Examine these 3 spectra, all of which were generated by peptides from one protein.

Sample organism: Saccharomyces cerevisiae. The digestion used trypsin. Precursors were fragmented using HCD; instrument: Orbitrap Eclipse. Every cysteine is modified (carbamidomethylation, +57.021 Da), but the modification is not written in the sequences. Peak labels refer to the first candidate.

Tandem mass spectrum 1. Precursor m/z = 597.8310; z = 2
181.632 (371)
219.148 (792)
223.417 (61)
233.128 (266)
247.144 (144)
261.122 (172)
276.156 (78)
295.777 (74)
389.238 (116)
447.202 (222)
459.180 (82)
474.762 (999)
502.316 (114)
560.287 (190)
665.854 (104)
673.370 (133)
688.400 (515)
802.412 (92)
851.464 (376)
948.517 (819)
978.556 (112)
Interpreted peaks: y2+ at 276.156 | y3+ at 389.238 | y5+ at 688.400 | y6+ at 851.464 | y7+ at 948.517 | y7++ at 474.762 | b2+ at 247.144 | a2+ at 219.148 | PY-CO internal at 233.128 | PY internal at 261.122 | PYW internal at 447.202 | PYWL internal at 560.287 | PYWLL internal at 673.370 | PYWLLE internal at 802.412
First choice: FVPYWLLEK, 99%

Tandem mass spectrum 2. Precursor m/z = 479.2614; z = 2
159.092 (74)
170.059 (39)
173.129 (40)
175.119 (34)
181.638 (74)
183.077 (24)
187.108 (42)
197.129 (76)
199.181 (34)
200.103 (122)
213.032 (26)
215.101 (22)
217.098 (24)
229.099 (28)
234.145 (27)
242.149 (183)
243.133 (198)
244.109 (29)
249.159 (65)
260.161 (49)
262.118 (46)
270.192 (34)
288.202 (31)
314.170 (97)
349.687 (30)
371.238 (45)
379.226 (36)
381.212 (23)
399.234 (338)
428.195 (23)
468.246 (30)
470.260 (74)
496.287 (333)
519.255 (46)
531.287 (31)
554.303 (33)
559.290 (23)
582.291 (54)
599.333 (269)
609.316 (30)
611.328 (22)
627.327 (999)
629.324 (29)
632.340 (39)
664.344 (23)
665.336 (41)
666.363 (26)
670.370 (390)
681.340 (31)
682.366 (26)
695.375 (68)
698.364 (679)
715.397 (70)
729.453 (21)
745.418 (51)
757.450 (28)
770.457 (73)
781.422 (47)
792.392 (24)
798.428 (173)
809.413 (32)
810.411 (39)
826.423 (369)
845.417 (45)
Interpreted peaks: y2+ at 260.161 | y5+ at 559.290 | b2+ at 270.192 | b3+ at 399.234 | b4+ at 496.287 | b5+ at 627.327 | b5++ at 314.170 | b6+ at 698.364 | b6++ at 349.687 | b7+ at 826.423 | y2-H2O+ at 242.149 | y2-NH3+ at 243.133 | b5-H2O+ at 609.316 | b6-NH3+ at 681.340 | a3+ at 371.238 | a5+ at 599.333 | a6+ at 670.370 | a7+ at 798.428 | parent-H2O++ at 470.260 | AQ internal at 200.103 | PM internal at 229.099 | PMAQ internal at 428.195
First choice: RLEPMAQL, 99%

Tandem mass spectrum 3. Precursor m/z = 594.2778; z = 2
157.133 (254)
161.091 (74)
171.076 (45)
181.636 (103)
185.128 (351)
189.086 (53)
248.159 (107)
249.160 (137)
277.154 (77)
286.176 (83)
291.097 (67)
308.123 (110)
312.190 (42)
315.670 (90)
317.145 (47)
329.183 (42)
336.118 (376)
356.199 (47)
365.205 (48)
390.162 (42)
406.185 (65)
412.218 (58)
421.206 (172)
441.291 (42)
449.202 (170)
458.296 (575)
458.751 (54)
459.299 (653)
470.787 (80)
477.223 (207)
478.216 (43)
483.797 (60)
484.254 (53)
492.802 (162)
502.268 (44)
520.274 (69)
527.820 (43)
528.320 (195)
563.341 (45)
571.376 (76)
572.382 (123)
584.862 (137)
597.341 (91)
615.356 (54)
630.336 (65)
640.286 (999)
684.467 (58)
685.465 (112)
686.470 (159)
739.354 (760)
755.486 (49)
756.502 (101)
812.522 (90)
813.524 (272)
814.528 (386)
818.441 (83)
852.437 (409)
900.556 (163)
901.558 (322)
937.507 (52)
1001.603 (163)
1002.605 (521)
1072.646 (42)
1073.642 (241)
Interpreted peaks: y3+ at 406.185 | y4+ at 477.223 | y5+ at 640.286 | y6+ at 739.354 | y7+ at 852.437 | b3+ at 336.118 | b4+ at 449.202 | a3+ at 308.123 | a4+ at 421.206
First choice: N[Deamidated]GYLVYACAR, 98%

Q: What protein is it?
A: NADPH-dependent 1-acyldihydroxyacetone phosphate reductase (AYR1, P40471).

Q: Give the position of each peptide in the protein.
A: NGYLVYACAR (32-41), RLEPMAQL (42-49), FVPYWLLEK (265-273).

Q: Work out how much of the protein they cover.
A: Covered: 27 of 297 residues = 9%.